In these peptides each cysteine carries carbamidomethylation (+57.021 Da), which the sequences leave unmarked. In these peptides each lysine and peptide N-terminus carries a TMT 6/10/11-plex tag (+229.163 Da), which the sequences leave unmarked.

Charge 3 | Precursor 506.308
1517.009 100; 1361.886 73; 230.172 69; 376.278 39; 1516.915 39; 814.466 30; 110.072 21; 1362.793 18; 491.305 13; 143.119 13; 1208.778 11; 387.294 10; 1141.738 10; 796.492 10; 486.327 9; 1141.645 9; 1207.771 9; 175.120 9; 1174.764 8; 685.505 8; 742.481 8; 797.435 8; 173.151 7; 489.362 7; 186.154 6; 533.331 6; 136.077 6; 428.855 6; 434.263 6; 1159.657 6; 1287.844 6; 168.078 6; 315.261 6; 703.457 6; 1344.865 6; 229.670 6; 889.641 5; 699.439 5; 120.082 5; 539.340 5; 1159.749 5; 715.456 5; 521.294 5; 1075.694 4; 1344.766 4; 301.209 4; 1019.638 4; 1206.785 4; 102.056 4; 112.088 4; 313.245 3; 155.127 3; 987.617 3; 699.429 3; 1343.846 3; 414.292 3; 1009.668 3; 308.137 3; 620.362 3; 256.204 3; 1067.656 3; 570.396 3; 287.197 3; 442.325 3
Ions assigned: 376.278 = y1; 491.305 = y2; 703.457 = y4; 301.209 = b1; 414.292 = b2; 570.396 = b3; 699.439 = b4; 814.466 = b5; 1141.645 = b8; 797.435 = b5-NH3; 1516.915 = parent; 112.088 = imm. R-NH3; 230.172 = cleaved tag
Call: AIRQ[Deamidated]DVLDK - very strong
Formula: C61[13C]8H119N15[15N]2O20
Share of listed intensity explained: 32%
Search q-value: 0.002
From protein: Acetoacetyl-CoA reductase (phaB, P14697)
Species: Cupriavidus necator
Order not shown by the fragments: V6-L7

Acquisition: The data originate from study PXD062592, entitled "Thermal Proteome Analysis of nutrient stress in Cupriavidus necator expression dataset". The sample derives from Cupriavidus necator H16. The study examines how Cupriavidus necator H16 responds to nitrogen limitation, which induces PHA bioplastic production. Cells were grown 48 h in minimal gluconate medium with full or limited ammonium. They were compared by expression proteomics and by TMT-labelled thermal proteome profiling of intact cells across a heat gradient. Conditions of this sample: strain: H16; material: cells. Proteolysis: trypsin. Mass spectrometer: Q Exactive. Note that fragments of known charge are reported as if singly charged.